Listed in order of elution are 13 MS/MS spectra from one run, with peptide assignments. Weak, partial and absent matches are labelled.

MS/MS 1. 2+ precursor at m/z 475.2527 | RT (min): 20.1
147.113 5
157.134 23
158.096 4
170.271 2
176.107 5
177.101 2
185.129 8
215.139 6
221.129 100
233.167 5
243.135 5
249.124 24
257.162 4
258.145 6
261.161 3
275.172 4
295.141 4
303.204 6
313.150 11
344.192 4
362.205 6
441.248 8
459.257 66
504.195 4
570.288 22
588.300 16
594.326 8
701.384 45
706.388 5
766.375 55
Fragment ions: 147.113 y1 | 215.139 int(IE-CO) | 221.129 a2 | 233.167 int(FI-CO) | 243.135 int(IE) | 249.124 b2 | 257.162 y2-H2O | 258.145 y2-NH3 | 261.161 int(FI) | 275.172 y2 | 295.141 int(PSQ-H2O) | 313.150 int(PSQ) | 344.192 y3-H2O | 362.205 b3 | 441.248 y4-H2O | 459.257 y4 | 570.288 b5-H2O | 588.300 b5 | 701.384 y6
Top candidate: TFIEPSQK, 99%
Molecular formula: C43H68N10O14; Intensity explained: 74%; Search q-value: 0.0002; Observed mass: 948.491 Da

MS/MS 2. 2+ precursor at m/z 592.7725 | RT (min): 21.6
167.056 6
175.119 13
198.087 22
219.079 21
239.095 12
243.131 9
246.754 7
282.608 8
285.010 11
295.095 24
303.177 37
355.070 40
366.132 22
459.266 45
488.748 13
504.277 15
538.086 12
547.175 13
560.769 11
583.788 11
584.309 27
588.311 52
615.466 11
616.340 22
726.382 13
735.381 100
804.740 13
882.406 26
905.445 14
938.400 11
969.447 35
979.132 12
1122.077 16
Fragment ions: 175.119 y1 | 198.087 b3-H2O | 303.177 y3 | 459.266 y5 | 588.311 y6 | 735.381 y7 | 882.406 y8 | 905.445 y9-CH4SO | 969.447 y9
Top candidate: GSASM(+15.99)FEGVGAR, 99%
Molecular formula: C48H77N15O18S; Intensity explained: 49%; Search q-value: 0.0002; Observed mass: 1183.530 Da

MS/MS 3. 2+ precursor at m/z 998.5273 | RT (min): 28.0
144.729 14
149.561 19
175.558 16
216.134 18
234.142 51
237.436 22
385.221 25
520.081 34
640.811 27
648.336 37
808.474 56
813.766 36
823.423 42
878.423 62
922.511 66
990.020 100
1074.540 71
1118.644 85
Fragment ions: 216.134 y2-H2O | 234.142 y2 | 385.221 b3 | 648.336 y7 | 808.474 b7 | 823.423 b16-H2O^2 | 878.423 y9 | 922.511 b8 | 990.020 p-NH3^2 | 1074.540 y11 | 1118.644 b10
Top candidate: VERPQVVNPVTENGGSVSK, 90%
Molecular formula: C84H142N26O30; Intensity explained: 79%; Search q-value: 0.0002; Source protein: Protein CLMP1 (CLMP1, O48802); Observed mass: 1995.040 Da

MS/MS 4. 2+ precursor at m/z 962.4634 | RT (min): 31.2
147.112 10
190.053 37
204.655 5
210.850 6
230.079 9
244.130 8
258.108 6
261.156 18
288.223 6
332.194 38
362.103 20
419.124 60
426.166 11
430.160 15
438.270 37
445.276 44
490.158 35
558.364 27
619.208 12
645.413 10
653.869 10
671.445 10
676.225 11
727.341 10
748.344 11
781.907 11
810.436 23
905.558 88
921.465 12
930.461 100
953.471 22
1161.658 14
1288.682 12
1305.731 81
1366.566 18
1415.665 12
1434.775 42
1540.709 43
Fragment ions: 147.112 y1 | 190.053 b1 | 230.079 int(DGG) | 244.130 y2-NH3 | 258.108 int(GAE) | 261.156 y2 | 332.194 y3 | 362.103 b3 | 419.124 b4 | 426.166 b5-CH4SO | 445.276 y4 | 490.158 b5 | 558.364 y5 | 619.208 b6 | 645.413 int(PHLILA) | 671.445 y6 | 676.225 b7 | 781.907 y15^2 | 810.436 y16^2 | 905.558 y8 | 953.471 p-H2O^2 | 1161.658 y10 | 1288.682 y12-NH3 | 1305.731 y12 | 1366.566 b13 | 1415.665 b14-CH4SO | 1434.775 y13
Top candidate: (+42.01)-M(+15.99)DGGAEGSQQPHLILANK, 99%
Molecular formula: C80H130N24O29S; Intensity explained: 73%; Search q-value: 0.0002; Source protein: 26S proteasome non-ATPase regulatory subunit 6 homolog (RPN7, Q93Y35); Observed mass: 1922.912 Da

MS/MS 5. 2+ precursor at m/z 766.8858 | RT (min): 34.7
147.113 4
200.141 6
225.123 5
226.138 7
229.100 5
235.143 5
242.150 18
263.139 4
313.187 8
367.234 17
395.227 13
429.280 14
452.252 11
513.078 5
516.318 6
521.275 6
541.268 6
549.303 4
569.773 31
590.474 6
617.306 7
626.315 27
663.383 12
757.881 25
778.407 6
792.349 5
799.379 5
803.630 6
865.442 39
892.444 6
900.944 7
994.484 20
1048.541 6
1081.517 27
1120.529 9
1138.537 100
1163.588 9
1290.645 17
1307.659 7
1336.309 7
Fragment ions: 147.113 y1 | 367.234 a4 | 395.227 b4 | 429.280 y4 | 452.252 b5 | 516.318 y5 | 521.275 b6-H2O | 569.773 y11^2 | 617.306 y12-H2O^2 | 626.315 y12^2 | 663.383 y6 | 757.881 p-H2O^2 | 778.407 y7 | 865.442 y8 | 994.484 y9 | 1081.517 y10 | 1120.529 y11-H2O | 1138.537 y11
Top candidate: (-17.03)-QGLLGSESDFSGPKK, 99%
Molecular formula: C67H105N17O24; Intensity explained: 71%; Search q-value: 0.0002; Source protein: Probable alpha,alpha-trehalose-phosphate synthase [UDP-forming] 7 (TPS7, Q9LMI0); Observed mass: 1531.757 Da

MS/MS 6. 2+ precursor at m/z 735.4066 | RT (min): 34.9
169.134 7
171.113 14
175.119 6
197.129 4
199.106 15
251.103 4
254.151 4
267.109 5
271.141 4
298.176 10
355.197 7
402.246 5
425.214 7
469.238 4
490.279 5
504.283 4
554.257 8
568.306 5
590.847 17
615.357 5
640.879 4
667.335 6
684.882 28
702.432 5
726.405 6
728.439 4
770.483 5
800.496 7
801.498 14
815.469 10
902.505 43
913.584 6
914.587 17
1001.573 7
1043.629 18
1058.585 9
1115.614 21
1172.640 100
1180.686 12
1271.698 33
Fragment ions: 169.134 int(PV-CO) | 171.113 a2 | 175.119 y1 | 197.129 int(PV) | 199.106 b2 | 254.151 int(PVG) | 271.141 int(VGGG) | 298.176 b3 | 355.197 b4 | 402.246 y3 | 469.238 b6 | 568.306 b7 | 615.357 y5 | 684.882 y14^2 | 726.405 p-H2O^2 | 728.439 y6 | 815.469 y7 | 902.505 y8 | 1001.573 y9 | 1058.585 y10 | 1115.614 y11 | 1172.640 y12 | 1271.698 y13
Top candidate: TPVGGGVSSLNVNLR, 99%
Molecular formula: C62H108N20O21; Intensity explained: 71%; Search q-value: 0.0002; Observed mass: 1468.799 Da

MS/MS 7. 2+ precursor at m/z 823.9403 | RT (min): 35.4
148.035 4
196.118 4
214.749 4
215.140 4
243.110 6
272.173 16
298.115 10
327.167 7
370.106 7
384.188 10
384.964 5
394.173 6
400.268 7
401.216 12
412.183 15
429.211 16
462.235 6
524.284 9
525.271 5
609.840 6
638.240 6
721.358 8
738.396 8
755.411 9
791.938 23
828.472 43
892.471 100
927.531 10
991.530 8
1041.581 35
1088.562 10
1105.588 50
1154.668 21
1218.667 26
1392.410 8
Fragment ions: 298.115 b4-H2O | 400.268 y3 | 401.216 a5 | 412.183 b5-NH3 | 429.211 b5 | 524.284 b6-H2O | 525.271 b6-NH3 | 609.840 y10^2 | 738.396 y13^2 | 755.411 b8 | 791.938 p-CH4SO^2 | 828.472 y7-CH4SO | 892.471 y7 | 991.530 y8 | 1041.581 y9-CH4SO | 1088.562 y9-NH3 | 1105.588 y9 | 1154.668 y10-CH4SO | 1218.667 y10
Top candidate: NGSGLINVPM(+15.99)TFRPK, 90%
Molecular formula: C72H119N21O21S; Intensity explained: 79%; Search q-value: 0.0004; Observed mass: 1645.866 Da

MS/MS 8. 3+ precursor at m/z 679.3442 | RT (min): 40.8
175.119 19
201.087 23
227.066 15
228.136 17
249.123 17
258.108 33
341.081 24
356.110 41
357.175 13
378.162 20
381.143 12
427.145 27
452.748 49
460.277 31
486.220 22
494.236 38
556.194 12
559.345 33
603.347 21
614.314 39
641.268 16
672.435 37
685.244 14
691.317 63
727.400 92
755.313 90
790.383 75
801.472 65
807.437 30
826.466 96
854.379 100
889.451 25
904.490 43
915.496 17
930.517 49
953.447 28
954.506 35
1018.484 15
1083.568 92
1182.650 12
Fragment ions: 175.119 y1 | 228.136 int(IN) | 258.108 int(QE) | 357.175 int(INE) | 378.162 y6^2 | 486.220 int(INEE) | 494.236 y4 | 614.314 b5 | 641.268 y5 | 691.317 y6-CH4SO | 727.400 b6 | 755.313 y6 | 790.383 y7-CH4SO | 826.466 b7 | 854.379 y7 | 889.451 y8-CH4SO | 953.447 y8 | 1083.568 b9 | 1182.650 b10
Top candidate: KINEEIVQEVVNM(+15.99)GFDR, 99%
Molecular formula: C87H142N24O30S; Intensity explained: 59%; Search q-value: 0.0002; Observed mass: 2035.011 Da

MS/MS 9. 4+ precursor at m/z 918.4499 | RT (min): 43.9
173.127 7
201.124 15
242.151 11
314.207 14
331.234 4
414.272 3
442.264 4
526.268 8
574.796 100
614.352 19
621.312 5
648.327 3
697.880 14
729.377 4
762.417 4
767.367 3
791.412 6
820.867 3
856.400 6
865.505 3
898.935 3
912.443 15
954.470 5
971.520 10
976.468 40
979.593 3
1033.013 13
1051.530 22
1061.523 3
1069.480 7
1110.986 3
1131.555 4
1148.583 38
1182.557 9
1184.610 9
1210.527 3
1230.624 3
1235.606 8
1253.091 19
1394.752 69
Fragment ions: 173.127 int(TV-CO) | 201.124 int(TV) | 242.151 int(QI) | 526.268 y9^2 | 574.796 y10^2 | 621.312 y5 | 791.412 y7 | 912.443 b8 | 954.470 y8 | 976.468 b17^2 | 1033.013 b18^2 | 1051.530 y9 | 1061.523 b19^2 | 1131.555 y10-NH3 | 1148.583 y10 | 1235.606 y11 | 1253.091 b23-H2O^2
Top candidate: AYAQIHLDDM(+15.99)TVHQALQLGQDASPPYGIFNGQR, 90%
Molecular formula: C161H244N46O51S; Intensity explained: 61%; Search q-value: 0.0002; Observed mass: 3669.770 Da

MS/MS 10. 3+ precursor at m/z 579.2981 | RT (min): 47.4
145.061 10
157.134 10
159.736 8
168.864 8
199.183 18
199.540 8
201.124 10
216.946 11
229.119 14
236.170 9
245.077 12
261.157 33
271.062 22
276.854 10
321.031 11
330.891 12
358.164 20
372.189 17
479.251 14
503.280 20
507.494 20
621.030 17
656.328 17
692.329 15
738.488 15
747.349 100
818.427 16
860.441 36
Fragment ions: 145.061 b2 | 201.124 int(ID-CO) | 229.119 int(ID) | 245.077 int(DE) | 261.157 y2 | 358.164 int(IDE) | 372.189 y3-H2O | 503.280 y4 | 692.329 b7 | 747.349 y6 | 860.441 y7
Top candidate: GSFTEAVALIDEIENK, 90%
Molecular formula: C76H122N18O28; Intensity explained: 56%; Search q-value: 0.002; Observed mass: 1734.872 Da

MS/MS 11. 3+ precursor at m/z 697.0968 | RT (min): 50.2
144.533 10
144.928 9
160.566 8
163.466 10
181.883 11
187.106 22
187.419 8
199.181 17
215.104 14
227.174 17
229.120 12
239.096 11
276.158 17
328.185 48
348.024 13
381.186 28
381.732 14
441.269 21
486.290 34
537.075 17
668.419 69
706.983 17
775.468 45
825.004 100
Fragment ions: 187.106 a2 | 199.181 int(LI-CO) | 215.104 b2 | 227.174 int(LI) | 229.120 int(DL) | 276.158 y2 | 328.185 b3 | 441.269 b4 | 486.290 y4 | 668.419 y12^2 | 775.468 y14^2 | 825.004 y15^2
Top candidate: VDLIVDVPVLGRLTLPLEK, 90%
Molecular formula: C97H169N23O27; Intensity explained: 73%; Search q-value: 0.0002; Observed mass: 2088.269 Da

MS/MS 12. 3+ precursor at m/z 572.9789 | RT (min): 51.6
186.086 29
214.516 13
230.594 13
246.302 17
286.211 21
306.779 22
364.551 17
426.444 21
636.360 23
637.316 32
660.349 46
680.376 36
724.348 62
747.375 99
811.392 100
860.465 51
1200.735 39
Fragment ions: 186.086 b2 | 637.316 y5 | 660.349 y6-CH4SO | 680.376 b7 | 724.348 y6 | 811.392 y7 | 860.465 y8-CH4SO
Top candidate: NANPVALLLSSAM(+15.99)MLR, 50% or NANPVALLLSSAMM(+15.99)LR, 40%
The fragments leave the site open.
Observed mass: 1715.915 Da

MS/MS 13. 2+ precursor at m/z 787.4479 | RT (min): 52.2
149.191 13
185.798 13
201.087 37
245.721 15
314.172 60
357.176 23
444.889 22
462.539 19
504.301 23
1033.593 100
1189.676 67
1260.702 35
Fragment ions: 201.087 b2 | 314.172 b3 | 1033.593 y9 | 1189.676 y11
Top candidate: AELAGVFDEVLGLLK, 90%
Molecular formula: C73H120N16O22; Intensity explained: 62%; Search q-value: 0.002; Observed mass: 1572.881 Da

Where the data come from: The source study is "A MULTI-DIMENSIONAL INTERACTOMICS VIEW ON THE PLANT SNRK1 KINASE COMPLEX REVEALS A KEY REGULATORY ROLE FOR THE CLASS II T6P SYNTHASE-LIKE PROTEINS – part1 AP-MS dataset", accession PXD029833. Sampled organism(s): Arabidopsis thaliana. Proteins were digested with trypsin.